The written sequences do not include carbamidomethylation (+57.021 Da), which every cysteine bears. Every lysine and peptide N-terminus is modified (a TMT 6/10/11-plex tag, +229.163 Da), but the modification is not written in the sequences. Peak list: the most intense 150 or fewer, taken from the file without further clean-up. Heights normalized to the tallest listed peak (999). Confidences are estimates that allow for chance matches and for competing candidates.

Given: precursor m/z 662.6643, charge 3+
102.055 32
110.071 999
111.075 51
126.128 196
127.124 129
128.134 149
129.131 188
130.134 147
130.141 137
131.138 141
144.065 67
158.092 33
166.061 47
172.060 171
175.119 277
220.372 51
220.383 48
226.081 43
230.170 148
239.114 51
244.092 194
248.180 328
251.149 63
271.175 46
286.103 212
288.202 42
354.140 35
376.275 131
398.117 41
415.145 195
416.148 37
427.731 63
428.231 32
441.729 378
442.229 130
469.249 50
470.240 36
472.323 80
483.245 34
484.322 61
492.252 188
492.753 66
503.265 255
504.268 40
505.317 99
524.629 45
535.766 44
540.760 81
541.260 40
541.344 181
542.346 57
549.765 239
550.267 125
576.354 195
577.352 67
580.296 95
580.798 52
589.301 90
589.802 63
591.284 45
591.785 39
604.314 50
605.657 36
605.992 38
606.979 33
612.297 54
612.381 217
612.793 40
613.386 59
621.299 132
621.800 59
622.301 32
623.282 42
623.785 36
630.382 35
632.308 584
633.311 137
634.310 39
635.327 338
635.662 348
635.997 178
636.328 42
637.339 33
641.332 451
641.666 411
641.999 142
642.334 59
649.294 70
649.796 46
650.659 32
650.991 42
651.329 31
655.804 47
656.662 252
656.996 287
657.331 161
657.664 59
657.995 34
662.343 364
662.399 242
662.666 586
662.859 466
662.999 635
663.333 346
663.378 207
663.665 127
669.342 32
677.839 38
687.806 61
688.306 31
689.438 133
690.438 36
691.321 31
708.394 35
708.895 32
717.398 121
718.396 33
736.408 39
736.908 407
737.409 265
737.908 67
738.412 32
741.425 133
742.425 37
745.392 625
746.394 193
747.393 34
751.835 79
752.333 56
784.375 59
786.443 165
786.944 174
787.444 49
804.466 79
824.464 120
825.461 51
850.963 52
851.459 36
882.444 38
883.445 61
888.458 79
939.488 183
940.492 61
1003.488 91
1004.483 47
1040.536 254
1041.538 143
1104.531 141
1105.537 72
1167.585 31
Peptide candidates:
* TGDEIHTDM(ox)EAGPVLR (99%)
Modifications: oxidation on M9 | Calculated mass: 1984.9727 Da | Precursor error: -0.8 ppm | Intensity explained: 64% | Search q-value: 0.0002 | Taxon: Oceanidesulfovibrio marinus | Neutral mass: 1984.971 Da | Residues the ladder does not order: T1-D3, P13-V14
Fragment ions: 102.055 -> immonium E, 110.071 -> immonium H, 111.075 -> immonium H 13C, 126.128 -> reporter, 127.124 -> reporter, 128.134 -> reporter, 129.131 -> reporter, 130.134 -> reporter, 130.141 -> reporter, 131.138 -> reporter, 158.092 -> y1-NH3, 175.119 -> y1, 230.170 -> cleaved tag, 239.114 -> internal-HT, 251.149 -> internal-IH, 271.175 -> y5^2, 288.202 -> y2, 354.140 -> internal-HTD, 441.729 -> b6^2, 442.229 -> b6^2 13C, 483.245 -> b7-H2O^2, 484.322 -> y4, 492.252 -> b7^2, 492.753 -> b7^2 13C, 503.265 -> b3, 504.268 -> b3 13C, 540.760 -> b8-H2O^2, 541.260 -> b8-H2O^2 13C, 541.344 -> y5, 542.346 -> y5 13C, 549.765 -> b8^2, 550.267 -> b8^2 13C, 589.301 -> y11-CH4SO^2, 589.802 -> y11-CH4SO^2 13C, 604.314 -> a4, 612.297 -> y11-H2O^2, 612.381 -> y6, 612.793 -> y11-H2O^2 13C, 613.386 -> y6 13C, 621.299 -> y11^2, 621.800 -> y11^2 13C, 622.301 -> y11^2 13C2, 623.282 -> b9^2, 623.785 -> b9^2 13C, 632.308 -> b4, 633.311 -> b4 13C, 634.310 -> b4 13C2, 641.332 -> p-CH4SO^3, 641.666 -> p-CH4SO^3 13C, 641.999 -> p-CH4SO^3 13C2, 642.334 -> p-CH4SO^3 13C3, 656.662 -> p-H2O^3, 656.996 -> p-H2O^3 13C, 657.331 -> p-H2O^3 13C2, 657.664 -> p-H2O^3 13C3, 662.666 -> p^3, 662.999 -> p^3 13C, 663.333 -> p^3 13C2, 663.665 -> p^3 13C3, 677.839 -> y12^2, 687.806 -> b10^2, 688.306 -> b10^2 13C, 717.398 -> a5, 718.396 -> a5 13C, 741.425 -> y7, 742.425 -> y7 13C, 745.392 -> b5, 746.394 -> b5 13C, 747.393 -> b5 13C2, 751.835 -> b12^2, 752.333 -> b12^2 13C, 824.464 -> y8-CH4SO, 825.461 -> y8-CH4SO 13C, 882.444 -> b6, 888.458 -> y8, 939.488 -> y9-CH4SO, 940.492 -> y9-CH4SO 13C, 1003.488 -> y9, 1004.483 -> y9 13C, 1040.536 -> y10-CH4SO, 1041.538 -> y10-CH4SO 13C, 1104.531 -> y10, 1105.537 -> y10 13C

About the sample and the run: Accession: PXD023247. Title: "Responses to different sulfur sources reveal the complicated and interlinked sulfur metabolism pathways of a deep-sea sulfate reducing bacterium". Sample source (organism): Oceanidesulfovibrio marinus. Protease: trypsin. Data were collected with HCD fragmentation on Q Exactive Plus.